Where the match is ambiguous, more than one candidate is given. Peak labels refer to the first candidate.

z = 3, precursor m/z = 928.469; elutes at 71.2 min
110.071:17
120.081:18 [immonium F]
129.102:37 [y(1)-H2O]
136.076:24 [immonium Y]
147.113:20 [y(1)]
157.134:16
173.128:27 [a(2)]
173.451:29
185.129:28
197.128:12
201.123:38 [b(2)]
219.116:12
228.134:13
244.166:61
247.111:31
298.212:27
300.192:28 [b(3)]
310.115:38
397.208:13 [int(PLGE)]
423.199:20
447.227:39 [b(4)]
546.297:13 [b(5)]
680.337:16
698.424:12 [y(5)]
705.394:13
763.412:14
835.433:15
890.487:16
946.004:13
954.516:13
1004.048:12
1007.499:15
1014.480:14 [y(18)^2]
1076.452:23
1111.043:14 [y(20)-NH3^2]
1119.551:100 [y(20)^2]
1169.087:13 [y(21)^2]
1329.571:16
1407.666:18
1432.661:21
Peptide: SLVM[Oxidation]VPLGESLEAGEQENADYLFKK 90%
PTMs: oxidation on M4; Elemental formula: C123H195N29O42S; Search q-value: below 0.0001; Source protein: Pyruvate-ferredoxin/flavodoxin oxidoreductase (por, A0AA86AQI5); Taxon: Sulfurospirillum multivorans; Precursor neutral mass: 2782.385 Da; Residues the ladder does not order: S1-L2, P6-L7, G8-D20, Y21-K24

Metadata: The study covers Sulfurospirillum multivorans and Sulfurospirillum cavolei NBRC 109482. Experimental condition: material: cells; extract: crude extract, short SDS gel cleanup. Digestion was done with trypsin. The peptide ions were fragmented by HCD; the mass spectrometer was Orbitrap Fusion.